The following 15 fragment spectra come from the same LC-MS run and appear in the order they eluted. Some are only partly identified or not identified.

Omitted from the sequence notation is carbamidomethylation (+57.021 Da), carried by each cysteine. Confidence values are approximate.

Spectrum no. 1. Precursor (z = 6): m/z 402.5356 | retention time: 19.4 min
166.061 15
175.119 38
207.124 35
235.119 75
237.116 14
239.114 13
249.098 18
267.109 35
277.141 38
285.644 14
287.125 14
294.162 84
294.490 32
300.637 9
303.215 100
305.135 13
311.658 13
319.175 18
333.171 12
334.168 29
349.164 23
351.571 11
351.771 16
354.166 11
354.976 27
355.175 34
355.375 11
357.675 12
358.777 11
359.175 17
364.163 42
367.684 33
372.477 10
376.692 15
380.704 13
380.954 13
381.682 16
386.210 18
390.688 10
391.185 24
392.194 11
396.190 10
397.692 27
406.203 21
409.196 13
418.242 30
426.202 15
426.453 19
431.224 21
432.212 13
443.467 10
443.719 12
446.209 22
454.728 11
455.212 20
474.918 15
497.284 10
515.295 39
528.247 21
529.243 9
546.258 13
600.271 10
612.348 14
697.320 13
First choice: no peptide assigned

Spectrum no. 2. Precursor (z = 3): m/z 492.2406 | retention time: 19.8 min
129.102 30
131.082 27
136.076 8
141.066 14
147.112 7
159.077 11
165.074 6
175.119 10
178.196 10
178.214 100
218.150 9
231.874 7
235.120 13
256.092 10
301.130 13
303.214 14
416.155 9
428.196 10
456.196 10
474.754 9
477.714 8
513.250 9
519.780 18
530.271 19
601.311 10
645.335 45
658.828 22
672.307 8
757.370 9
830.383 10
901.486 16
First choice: GTDYHKQPW(+15.99)QAK
How sure: 0.65
Other candidates: GTDYHKQP(+15.99)WQAK (0.10)
Identified fragments, taking the likeliest candidate:
147.11 → y1
218.15 → y2
645.34 → y5
901.49 → y7
519.78 → y8++
601.31 → y9++
658.83 → y10++
159.08 → b2
830.38 → b7
129.10 → y1-H2O
530.27 → y4-H2O
141.07 → b2-H2O
256.09 → b3-H2O
131.08 → a2
301.13 → internal-YH
416.16 → internal-DYH
428.20 → internal-QPW(+15.99)
136.08 → imm(Y)

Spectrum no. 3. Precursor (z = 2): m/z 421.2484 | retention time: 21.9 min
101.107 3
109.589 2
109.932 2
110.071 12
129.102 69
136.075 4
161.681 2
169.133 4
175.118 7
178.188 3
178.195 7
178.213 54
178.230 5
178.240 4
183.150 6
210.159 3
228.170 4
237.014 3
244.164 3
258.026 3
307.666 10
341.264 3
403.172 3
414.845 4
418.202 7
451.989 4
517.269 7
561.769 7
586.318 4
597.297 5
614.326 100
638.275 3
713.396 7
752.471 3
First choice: KVPVNER
How sure: 0.99
Identified fragments:
175.12 → y1
418.20 → y3
517.27 → y4
614.33 → y5
307.67 → y5++
713.40 → y6
228.17 → b2
597.30 → y5-NH3
210.16 → b2-H2O
101.11 → a1

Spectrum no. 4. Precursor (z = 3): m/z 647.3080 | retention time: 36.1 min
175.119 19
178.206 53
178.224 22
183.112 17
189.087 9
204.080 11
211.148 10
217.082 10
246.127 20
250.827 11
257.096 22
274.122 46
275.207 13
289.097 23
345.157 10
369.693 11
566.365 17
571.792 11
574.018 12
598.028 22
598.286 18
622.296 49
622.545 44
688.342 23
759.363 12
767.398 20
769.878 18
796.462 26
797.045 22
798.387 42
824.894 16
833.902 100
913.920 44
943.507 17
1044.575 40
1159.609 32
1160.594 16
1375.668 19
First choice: LCAGYSEN(+0.98)TFTEYKKK
How sure: 0.98
Identified fragments:
275.21 → y2
566.37 → y4
796.46 → y6
943.51 → y7
1044.58 → y8
1159.61 → y9
1375.67 → y11
688.34 → y11++
769.88 → y12++
798.39 → y13++
833.90 → y14++
913.92 → y15++
274.12 → b2
345.16 → b3
571.79 → y9-NH3++
824.89 → y14-H2O++
246.13 → a2
189.09 → internal-SE-CO
217.08 → internal-SE
289.10 → internal-CAG

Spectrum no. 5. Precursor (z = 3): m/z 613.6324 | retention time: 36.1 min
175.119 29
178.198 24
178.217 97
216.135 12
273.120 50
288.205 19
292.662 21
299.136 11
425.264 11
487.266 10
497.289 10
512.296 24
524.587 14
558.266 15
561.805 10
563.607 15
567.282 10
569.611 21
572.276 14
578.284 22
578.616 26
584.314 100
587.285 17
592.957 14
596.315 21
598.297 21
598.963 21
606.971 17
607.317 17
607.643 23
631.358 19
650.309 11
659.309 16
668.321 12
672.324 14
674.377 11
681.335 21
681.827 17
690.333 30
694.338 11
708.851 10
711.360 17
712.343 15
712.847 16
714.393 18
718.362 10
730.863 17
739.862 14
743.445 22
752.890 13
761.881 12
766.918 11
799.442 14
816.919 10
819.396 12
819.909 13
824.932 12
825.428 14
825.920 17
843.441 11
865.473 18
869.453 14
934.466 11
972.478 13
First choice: STQVGEIKEETTSHLR, carrying an aluminium ion in place of three protons (+23.958 Da) at an undetermined site
How sure: 0.90
Identified fragments:
175.12 → y1
288.21 → y2
425.26 → y3
512.30 → y4
714.39 → y6
712.34 → y12++
761.88 → y13++
825.92 → y14++
596.32 → y5-NH3
825.43 → y7-H2O
299.14 → b3-H2O
712.85 → y12++ M+1

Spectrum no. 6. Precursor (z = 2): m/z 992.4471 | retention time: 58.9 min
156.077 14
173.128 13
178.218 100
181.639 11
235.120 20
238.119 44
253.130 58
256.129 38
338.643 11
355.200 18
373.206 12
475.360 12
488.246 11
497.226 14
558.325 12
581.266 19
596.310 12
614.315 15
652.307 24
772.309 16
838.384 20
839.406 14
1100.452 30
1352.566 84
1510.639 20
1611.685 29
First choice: ATTVTGTPCQEWAAQEPH
How sure: 0.90
Identified fragments:
156.08 → y1
253.13 → y2
581.27 → y5
652.31 → y6
838.38 → y7
1352.57 → y11
1510.64 → y13
1611.69 → y14
373.21 → b4
235.12 → y2-H2O
256.13 → b3-H2O
355.20 → b4-H2O
614.32 → b7-H2O
772.31 → internal-PCQEWA

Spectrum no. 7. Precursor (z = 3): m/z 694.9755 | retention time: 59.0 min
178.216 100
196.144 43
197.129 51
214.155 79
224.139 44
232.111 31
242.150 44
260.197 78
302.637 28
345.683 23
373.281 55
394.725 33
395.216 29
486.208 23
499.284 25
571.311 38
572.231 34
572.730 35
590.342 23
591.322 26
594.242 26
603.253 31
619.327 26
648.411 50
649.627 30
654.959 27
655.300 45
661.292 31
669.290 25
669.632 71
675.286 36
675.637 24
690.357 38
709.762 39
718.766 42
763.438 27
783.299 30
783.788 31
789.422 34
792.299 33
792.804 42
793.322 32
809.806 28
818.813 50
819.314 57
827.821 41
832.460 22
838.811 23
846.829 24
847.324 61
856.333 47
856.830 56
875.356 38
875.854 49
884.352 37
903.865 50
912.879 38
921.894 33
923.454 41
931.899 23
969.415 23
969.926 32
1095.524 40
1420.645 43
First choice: QLKEHAVEGDCDFQLLK with an iron(III) ion in place of three protons (+52.911 Da); the site is not settled
How sure: 0.90
Identified fragments:
260.20 → y2
373.28 → y3
648.41 → y5
763.44 → y6
923.45 → y7
1095.52 → y9
792.80 → y13++
242.15 → b2
499.28 → b4
912.88 → y15-NH3++
969.42 → y16-NH3++
224.14 → b2-H2O
619.33 → b5-NH3
690.36 → b6-NH3
345.68 → b6-NH3++
789.42 → b7-NH3
394.73 → b7-H2O++
395.22 → b7-NH3++
846.83 → b14-H2O++
847.32 → b14-NH3++
903.87 → b15-NH3++
214.16 → a2

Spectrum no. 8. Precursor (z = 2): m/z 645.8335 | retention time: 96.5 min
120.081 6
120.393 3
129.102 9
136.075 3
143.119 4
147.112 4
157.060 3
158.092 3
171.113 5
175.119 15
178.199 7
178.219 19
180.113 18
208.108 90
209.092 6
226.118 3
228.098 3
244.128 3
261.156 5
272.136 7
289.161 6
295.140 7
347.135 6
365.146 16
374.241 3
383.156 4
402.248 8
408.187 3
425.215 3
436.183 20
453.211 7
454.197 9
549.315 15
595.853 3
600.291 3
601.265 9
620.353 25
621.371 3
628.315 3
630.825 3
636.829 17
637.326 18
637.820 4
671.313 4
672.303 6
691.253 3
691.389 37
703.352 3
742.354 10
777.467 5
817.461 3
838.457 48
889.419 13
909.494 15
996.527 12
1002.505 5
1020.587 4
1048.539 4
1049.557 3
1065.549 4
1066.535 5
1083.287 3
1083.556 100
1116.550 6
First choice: QPS(-18.01)SAFAAFLNR
How sure: 0.70
Identified fragments:
175.12 → y1
289.16 → y2
402.25 → y3
549.32 → y4
620.35 → y5
691.39 → y6
838.46 → y7
909.49 → y8
996.53 → y9
1065.55 → y10
226.12 → b2
295.14 → b3
453.21 → b5
671.31 → b7
742.35 → b8
889.42 → b9
1002.51 → b10
1116.55 → b11
158.09 → y1-NH3
272.14 → y2-NH3
208.11 → b2-H2O
209.09 → b2-NH3
365.15 → b4-NH3
436.18 → b5-NH3
425.22 → a5
636.83 → parent-H2O++
637.33 → parent-NH3++
157.06 → internal-S(-18.01)S
228.10 → internal-S(-18.01)SA
120.08 → imm(F)

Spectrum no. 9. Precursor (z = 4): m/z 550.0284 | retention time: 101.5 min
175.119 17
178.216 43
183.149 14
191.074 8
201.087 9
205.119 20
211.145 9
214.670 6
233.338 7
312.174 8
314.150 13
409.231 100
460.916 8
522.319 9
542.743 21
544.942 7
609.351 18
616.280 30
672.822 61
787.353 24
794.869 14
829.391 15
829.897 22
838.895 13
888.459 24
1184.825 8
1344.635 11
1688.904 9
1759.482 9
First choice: AREPQDSYHFLPFSLPHR
How sure: 0.90
Identified fragments:
175.12 → y1
312.17 → y2
409.23 → y3
205.12 → y3++
522.32 → y4
609.35 → y5
542.74 → b9++
616.28 → b10++
1344.64 → b11
672.82 → b11++
794.87 → b13++
829.39 → b14-H2O++
829.90 → b14-NH3++
183.15 → internal-LP-CO
211.15 → internal-LP

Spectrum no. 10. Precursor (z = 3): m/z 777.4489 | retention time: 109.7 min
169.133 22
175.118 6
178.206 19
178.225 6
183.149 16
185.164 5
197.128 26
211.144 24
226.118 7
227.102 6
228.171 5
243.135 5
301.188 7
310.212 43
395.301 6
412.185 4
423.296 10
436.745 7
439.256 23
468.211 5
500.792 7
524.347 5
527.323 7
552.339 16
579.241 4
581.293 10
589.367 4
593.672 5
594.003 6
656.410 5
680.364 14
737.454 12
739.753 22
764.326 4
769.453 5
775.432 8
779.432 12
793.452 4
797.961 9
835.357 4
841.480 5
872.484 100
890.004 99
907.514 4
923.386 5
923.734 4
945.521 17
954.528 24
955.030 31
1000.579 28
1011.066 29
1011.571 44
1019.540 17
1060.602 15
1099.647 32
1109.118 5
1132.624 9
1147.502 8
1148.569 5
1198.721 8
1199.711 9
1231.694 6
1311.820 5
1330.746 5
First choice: IPVIEPSGPELVVKPGETVTLR
How sure: 0.99
Identified fragments:
175.12 → y1
589.37 → y5
775.43 → y7
872.48 → y8
436.75 → y8++
1000.58 → y9
500.79 → y9++
1099.65 → y10
1198.72 → y11
769.45 → y14++
797.96 → y15++
841.48 → y16++
890.00 → y17++
954.53 → y18++
1011.07 → y19++
1060.60 → y20++
1109.12 → y21++
739.75 → y21+++
211.14 → b2
310.21 → b3
423.30 → b4
552.34 → b5
793.45 → b8
1019.54 → b10
1132.62 → b11
1231.69 → b12
945.52 → y18-H2O++
183.15 → a2
395.30 → a4
524.35 → a5
169.13 → internal-PV-CO
197.13 → internal-PV
227.10 → internal-EP
228.17 → internal-VK
243.14 → internal-IE
439.26 → internal-PVIE
468.21 → internal-PSGPE
581.29 → internal-PSGPEL
955.03 → y18++ M+1
1011.57 → y19++ M+1

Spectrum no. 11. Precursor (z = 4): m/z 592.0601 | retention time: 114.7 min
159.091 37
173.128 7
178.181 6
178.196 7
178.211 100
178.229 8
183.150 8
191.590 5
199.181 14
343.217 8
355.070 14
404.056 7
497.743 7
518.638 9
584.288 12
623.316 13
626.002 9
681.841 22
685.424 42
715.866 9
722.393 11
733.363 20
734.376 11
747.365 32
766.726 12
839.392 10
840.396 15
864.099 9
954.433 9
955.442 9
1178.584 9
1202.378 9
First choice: GGM(+15.99)RRFICPLTGMWPINTLK at M+1
How sure: 0.60
Identified fragments:
685.42 → y6
343.22 → y6++
497.74 → b8++
681.84 → b12++
747.37 → b13++
840.40 → b14++
159.09 → imm(W)

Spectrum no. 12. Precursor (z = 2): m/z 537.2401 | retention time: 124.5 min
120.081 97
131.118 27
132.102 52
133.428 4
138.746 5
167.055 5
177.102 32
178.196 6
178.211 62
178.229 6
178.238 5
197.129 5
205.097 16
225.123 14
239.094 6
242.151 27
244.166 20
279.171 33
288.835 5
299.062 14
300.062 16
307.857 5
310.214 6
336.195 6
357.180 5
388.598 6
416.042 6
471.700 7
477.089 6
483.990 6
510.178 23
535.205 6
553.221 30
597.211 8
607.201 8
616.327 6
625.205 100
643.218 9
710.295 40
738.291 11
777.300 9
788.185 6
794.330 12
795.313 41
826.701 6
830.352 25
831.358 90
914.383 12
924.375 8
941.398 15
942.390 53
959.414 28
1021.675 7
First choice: LQDEDLGFL and an aluminium ion in place of three protons (+23.958 Da), position not fixed by the fragments
How sure: 0.90
Identified fragments:
132.10 → y1
279.17 → y2
336.20 → y3
242.15 → b2
357.18 → b3
510.18 → b4
625.21 → b5
738.29 → b6
795.31 → b7
942.39 → b8
225.12 → b2-NH3
607.20 → b5-H2O
777.30 → b7-H2O
924.38 → b8-H2O
597.21 → a5
710.30 → a6
914.38 → a8
177.10 → internal-GF-CO
205.10 → internal-GF
120.08 → imm(F)

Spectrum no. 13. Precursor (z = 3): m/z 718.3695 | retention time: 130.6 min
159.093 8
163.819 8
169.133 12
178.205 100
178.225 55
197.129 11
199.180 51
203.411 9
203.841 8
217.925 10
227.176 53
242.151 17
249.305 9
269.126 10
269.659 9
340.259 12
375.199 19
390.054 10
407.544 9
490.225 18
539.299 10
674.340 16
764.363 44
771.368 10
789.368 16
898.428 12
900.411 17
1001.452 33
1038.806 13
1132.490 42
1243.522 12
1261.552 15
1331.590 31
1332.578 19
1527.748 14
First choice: ILLQGTPVAQMTE(-18.01)DAIDAER
How sure: 0.50
Other candidates: ILLQGTPVAQMTED(-18.01)AIDAER (0.25); ILLQGTPVAQMT(-18.01)EDAIDAER (0.15)
Identified fragments, taking the likeliest candidate:
375.20 → y3
490.23 → y4
674.34 → y6
789.37 → y7
900.41 → y8
1001.45 → y9
1132.49 → y10
1331.59 → y12
764.36 → y14++
227.18 → b2
340.26 → b3
771.37 → y7-H2O
1243.52 → y11-NH3
898.43 → y17-H2O++
199.18 → a2
169.13 → internal-PV-CO
197.13 → internal-PV
242.15 → internal-LQ

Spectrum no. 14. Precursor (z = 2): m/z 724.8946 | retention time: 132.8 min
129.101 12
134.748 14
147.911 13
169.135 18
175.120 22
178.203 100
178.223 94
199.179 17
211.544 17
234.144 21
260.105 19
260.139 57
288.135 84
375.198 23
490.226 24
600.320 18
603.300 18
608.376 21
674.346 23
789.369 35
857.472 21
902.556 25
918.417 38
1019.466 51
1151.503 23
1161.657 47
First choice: TWMQLESIILSK
How sure: 0.85
Identified fragments:
234.14 → y2
902.56 → y8
1161.66 → y10
288.14 → b2
129.10 → y1-H2O
260.14 → a2

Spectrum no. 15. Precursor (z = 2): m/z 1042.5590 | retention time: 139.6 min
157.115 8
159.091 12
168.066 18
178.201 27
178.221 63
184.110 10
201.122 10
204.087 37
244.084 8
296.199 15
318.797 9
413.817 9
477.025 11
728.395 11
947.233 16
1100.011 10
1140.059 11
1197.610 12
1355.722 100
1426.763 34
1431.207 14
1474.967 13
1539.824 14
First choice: VTLACLAPLSGVHFQLW(+15.99)R
How sure: 0.30
Other candidates: VTLACLAP(+15.99)LSGVHFQLWR (0.05)
Identified fragments, taking the likeliest candidate:
1355.72 → y11
1426.76 → y12
1539.82 → y13
201.12 → b2
296.20 → b3-H2O
159.09 → imm(W)

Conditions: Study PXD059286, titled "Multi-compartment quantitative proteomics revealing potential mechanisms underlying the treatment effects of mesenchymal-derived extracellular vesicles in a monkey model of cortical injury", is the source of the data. The sample was sourced from Macaca mulatta. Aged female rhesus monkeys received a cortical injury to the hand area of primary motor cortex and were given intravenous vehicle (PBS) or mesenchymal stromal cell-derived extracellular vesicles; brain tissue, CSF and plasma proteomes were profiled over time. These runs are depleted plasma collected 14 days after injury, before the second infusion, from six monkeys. Experimental condition: material: depleted plasma; health: cortical injury of primary motor cortex; time: 14 days after injury (before second infusion). Proteolysis: trypsin. Fragmentation by HCD; spectra measured on Orbitrap Fusion Lumos.